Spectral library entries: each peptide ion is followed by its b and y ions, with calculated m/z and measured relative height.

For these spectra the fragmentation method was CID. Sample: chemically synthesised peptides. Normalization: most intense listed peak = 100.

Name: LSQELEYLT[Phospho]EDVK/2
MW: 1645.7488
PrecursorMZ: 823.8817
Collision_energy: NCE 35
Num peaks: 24
246.181 12 y2
329.182 5 b3
361.208 18 y3
458.225 30 b4
474.210 3 y7^2
490.251 35 y4
538.731 4 y8^2
571.309 39 b5
595.273 8 y9^2
671.265 62 y5
700.351 52 b6
723.824 43 y11^2
767.340 83 y12^2
784.349 56 y6
863.415 35 b7
947.412 100 y7
976.499 50 b8
1076.455 49 y8
1157.513 5 b9
1189.539 37 y9
1286.555 11 b10
1318.581 11 y10
1401.582 21 b11
1500.651 20 b12

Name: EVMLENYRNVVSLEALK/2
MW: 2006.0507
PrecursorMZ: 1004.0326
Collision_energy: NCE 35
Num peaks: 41
331.234 11 y3
360.159 6 b3
460.277 15 y4
473.243 4 b4
486.790 2 y9^2
573.361 9 y5
575.271 6 b9^2
602.285 6 b5
624.806 13 b10^2
646.372 4 y11^2
660.393 47 y6
674.340 9 b11^2
703.394 26 y12^2
716.328 17 b6
717.856 11 b12^2
759.461 21 y7
767.915 4 y13^2
774.398 6 b13^2
824.457 19 y14^2
838.919 21 b14^2
858.529 11 y8
874.438 17 b15^2
879.392 4 b7
889.977 15 y15^2
930.980 11 b16^2
939.511 34 y16^2
972.572 75 y9
1035.493 13 b8
1128.674 8 y10
1149.536 11 b9
1248.604 36 b10
1291.737 8 y11
1347.673 100 b11
1405.780 13 y12
1434.705 21 b12
1534.822 6 y13
1547.789 23 b13
1647.906 2 y14
1676.831 38 b14
1747.868 30 b15
1860.952 23 b16

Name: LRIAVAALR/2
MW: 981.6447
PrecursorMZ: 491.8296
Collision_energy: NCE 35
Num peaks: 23
175.119 24 y1
215.642 3 y4^2
227.660 2 b4^2
265.176 3 y5^2
270.192 22 b2
277.195 1 b5^2
288.203 2 y2
348.232 2 b7^2
357.237 3 y7^2
359.240 6 y3
383.277 4 b3
404.774 3 b8^2
430.277 24 y4
435.288 23 y8^2
454.314 8 b4
529.346 17 y5
553.382 9 b5
600.383 44 y6
624.419 18 b6
695.456 53 b7
713.467 100 y7
808.540 56 b8
869.568 5 y8

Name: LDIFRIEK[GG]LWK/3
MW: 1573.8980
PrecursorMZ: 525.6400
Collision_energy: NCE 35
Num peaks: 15
229.118 12 b2
333.192 2 y2
342.202 2 b3
444.253 2 b7^2
446.276 2 y3
543.825 5 y7^2
565.322 2 b8^2
617.359 32 y8^2
621.864 2 b9^2
645.372 2 b5
673.901 100 y9^2
688.414 3 y4
714.904 3 b10^2
731.414 36 y10^2
817.457 1 y5

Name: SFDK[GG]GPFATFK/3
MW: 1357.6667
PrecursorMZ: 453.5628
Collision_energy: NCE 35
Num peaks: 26
147.113 1 y1
233.637 1 y4^2
235.108 21 b2
294.181 2 y2
296.640 4 b4^2
307.171 2 y5^2
325.151 7 b5^2
350.135 8 b3
355.697 52 y6^2
373.677 9 b6^2
384.208 14 y7^2
395.229 11 y3
447.211 15 b7^2
466.266 19 y4
482.730 3 b8^2
505.277 24 y8^2
533.254 1 b9^2
562.790 100 y9^2
592.273 6 b4
606.788 2 b10^2
613.334 18 y5
636.325 8 y10^2
649.294 16 b5
710.387 10 y6
746.347 2 b6
767.409 10 y7

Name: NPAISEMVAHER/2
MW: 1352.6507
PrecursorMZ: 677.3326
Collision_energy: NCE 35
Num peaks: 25
212.103 8 b2
283.140 20 b3
304.162 7 y2
396.224 13 b4
436.208 3 y7^2
441.220 20 y3
479.724 2 y8^2
483.256 5 b5
512.258 37 y4
536.266 4 y9^2
571.785 40 y10^2
590.277 2 b11^2
611.326 23 y5
612.299 8 b6
620.311 43 y11^2
742.366 21 y6
743.339 9 b7
842.408 12 b8
871.409 22 y7
913.445 7 b9
958.441 100 y8
1050.504 9 b10
1071.525 38 y9
1142.562 12 y10
1179.546 10 b11

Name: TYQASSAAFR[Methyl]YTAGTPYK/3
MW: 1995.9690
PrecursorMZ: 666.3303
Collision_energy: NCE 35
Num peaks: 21
265.118 6 b2
393.177 2 b3
464.214 3 b4
535.785 2 y9^2
549.272 4 b10^2
551.246 1 b5
565.298 3 y5
609.319 3 y10^2
630.804 2 b11^2
636.335 3 y6
638.278 1 b6
644.838 7 y11^2
680.356 3 y12^2
681.328 3 b12^2
716.846 2 b13^2
723.872 8 y13^2
737.383 2 y7
767.388 12 y14^2
802.907 44 y15^2
866.936 100 y16^2
900.446 2 y8